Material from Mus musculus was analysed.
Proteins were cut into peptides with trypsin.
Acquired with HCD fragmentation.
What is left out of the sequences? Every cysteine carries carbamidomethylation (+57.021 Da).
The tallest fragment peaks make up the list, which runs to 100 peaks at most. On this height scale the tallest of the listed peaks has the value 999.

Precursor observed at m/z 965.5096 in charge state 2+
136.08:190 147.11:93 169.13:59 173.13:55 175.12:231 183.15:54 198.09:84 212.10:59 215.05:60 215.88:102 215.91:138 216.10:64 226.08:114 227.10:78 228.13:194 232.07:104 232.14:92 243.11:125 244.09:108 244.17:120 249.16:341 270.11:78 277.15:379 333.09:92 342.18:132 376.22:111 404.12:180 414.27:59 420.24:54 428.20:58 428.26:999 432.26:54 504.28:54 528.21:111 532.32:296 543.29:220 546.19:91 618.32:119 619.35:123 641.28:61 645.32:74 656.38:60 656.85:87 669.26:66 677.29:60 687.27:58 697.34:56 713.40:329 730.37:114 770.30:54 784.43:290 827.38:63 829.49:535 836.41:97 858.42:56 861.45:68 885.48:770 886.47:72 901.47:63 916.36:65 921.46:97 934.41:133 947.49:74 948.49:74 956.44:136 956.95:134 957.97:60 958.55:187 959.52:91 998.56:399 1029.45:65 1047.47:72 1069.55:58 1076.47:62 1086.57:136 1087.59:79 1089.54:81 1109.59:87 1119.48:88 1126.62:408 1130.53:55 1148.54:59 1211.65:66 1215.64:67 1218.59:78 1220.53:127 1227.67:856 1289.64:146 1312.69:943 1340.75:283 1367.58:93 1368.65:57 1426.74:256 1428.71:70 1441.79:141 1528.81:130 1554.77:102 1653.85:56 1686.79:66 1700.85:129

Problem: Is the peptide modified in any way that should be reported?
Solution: No modification to report.

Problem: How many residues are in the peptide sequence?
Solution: The peptide has 16 residues.

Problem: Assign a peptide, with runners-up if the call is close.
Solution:
1) YIVQNPEQEPLSPFLR - very high

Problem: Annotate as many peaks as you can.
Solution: {"y1": 175.12, "y4": 532.32, "y5": 619.35, "y7": 829.49, "y8": 958.55, "y9": 1086.57, "y10": 1215.64, "y11": 1312.69, "y11^2": 656.85, "y12": 1426.74, "y13": 1554.77, "y14": 1653.85, "b2": 277.15, "b3": 376.22, "b4": 504.28, "b5": 618.32, "y9-NH3": 1069.55, "b7-NH3": 827.38, "a2": 249.16, "VQN internal": 342.18, "immonium Y": 136.08}
Looks chimeric with: ACGDSTLTQITAGLDPVGR [z=2] - b2 232.07, y2 232.14, b4 404.12, y4 428.26, y5 543.29, y7 713.40, y8 784.43, y9 885.48, y10 998.56, y11 1126.62, y12 1227.67, y13 1340.75